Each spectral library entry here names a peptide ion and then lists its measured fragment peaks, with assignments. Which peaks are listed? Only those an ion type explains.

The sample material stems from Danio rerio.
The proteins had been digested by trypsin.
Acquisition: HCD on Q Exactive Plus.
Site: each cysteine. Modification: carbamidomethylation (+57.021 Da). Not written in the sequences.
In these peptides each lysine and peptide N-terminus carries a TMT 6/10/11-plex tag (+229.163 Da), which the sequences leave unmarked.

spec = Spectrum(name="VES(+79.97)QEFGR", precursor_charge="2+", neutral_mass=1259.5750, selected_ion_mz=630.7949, mz=np.array([581.8043, 230.1699, 175.1187, 379.2082, 120.0808, 784.4024, 158.0923, 102.0551, 329.2380, 112.0869, 458.2799, 834.3718, 527.3010, 215.1135, 301.2430, 655.3597, 705.3291, 636.3101]), rel_int=np.array([1.00, 0.13, 0.13, 0.07, 0.07, 0.05, 0.04, 0.04, 0.04, 0.04, 0.03, 0.03, 0.03, 0.03, 0.02, 0.02, 0.02, 0.02]), ion=["prec-H3PO4++", "whole tag", "y1", "y3", "imm. F", "b5-H3PO4", "y1-NH3", "imm. E", "b1", "imm. R-NH3", "b2", "y7-H3PO4", "b3-H3PO4", "y2-NH3", "a1", "b4-H3PO4", "y6-H3PO4", "y5"])
How sure: confident, 99%